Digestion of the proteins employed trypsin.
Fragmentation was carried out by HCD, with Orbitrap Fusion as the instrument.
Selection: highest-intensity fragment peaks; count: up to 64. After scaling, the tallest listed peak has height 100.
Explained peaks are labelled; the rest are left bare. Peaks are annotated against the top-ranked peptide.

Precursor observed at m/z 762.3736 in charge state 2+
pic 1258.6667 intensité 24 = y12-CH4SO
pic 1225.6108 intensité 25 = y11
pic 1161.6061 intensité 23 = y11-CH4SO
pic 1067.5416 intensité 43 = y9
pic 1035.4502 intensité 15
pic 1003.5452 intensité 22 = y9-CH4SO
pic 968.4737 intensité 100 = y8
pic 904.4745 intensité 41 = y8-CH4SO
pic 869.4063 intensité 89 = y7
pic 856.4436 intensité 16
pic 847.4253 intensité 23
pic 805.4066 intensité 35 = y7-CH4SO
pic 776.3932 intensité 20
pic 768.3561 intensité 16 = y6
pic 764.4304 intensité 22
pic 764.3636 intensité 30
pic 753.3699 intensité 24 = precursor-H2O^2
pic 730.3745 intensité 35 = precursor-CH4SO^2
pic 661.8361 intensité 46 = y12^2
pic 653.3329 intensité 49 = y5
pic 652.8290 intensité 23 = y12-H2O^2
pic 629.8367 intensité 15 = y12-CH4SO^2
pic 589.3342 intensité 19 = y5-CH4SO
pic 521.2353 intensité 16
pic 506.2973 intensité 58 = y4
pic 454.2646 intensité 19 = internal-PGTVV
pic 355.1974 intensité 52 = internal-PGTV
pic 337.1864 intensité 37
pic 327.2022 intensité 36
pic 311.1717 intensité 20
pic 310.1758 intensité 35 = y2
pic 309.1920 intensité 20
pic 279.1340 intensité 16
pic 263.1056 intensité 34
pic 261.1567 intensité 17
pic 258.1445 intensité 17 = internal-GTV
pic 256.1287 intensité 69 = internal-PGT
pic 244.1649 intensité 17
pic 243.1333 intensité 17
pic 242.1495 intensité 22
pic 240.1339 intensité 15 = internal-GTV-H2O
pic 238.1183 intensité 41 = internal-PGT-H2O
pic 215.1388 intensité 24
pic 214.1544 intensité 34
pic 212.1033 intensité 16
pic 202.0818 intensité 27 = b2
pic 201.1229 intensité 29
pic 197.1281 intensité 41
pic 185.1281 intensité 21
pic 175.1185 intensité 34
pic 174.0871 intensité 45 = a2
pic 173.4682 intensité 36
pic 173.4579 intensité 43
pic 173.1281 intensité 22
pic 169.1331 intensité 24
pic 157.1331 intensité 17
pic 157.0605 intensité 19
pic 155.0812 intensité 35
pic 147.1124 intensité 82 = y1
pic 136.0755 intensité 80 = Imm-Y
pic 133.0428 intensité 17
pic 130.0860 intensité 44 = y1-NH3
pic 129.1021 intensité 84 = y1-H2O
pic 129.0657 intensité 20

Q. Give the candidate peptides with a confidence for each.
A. NSPGTVVTDM(+15.99)PVYK [confident]

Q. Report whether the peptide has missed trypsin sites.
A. None were missed.

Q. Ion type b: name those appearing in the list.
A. b2.